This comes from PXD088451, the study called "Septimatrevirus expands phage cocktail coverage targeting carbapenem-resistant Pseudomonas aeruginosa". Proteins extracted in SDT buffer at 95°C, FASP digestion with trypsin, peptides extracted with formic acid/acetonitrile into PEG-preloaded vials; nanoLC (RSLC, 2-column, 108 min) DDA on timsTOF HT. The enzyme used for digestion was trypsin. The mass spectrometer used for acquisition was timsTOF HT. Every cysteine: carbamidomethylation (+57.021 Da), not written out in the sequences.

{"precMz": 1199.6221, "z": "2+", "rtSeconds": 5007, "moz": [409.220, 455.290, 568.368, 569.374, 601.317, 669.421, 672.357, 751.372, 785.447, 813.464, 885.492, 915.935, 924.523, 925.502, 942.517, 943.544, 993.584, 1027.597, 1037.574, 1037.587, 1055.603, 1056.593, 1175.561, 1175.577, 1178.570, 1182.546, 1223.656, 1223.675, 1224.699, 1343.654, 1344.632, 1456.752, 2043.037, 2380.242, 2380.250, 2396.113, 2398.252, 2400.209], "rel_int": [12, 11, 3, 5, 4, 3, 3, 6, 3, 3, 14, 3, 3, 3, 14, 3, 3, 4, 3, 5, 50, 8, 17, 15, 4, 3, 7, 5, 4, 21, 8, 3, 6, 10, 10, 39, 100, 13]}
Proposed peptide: LEIVLTDTGLPAPPTEGDAVAYR [0.90]
Mods: none | Mass error: -5.5 ppm | Bond coverage: 10 of 22 | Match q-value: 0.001 | Measured neutral mass: 2397.230 Da | Order taken from the database: L1-I3, D7-T8, P11-A12, P13-E16, G17-V20, A21-R23
Assignments:
409.22 → y3
751.37 → y7
1175.58 → y11
1343.65 → y13
1456.75 → y14
915.94 → y18^2+
2043.04 → y20
455.29 → b4
568.37 → b5
669.42 → b6
885.49 → b8
942.52 → b9
1055.60 → b10
1223.68 → b12
1037.59 → b10-H2O
1027.60 → a10
2398.25 → precursor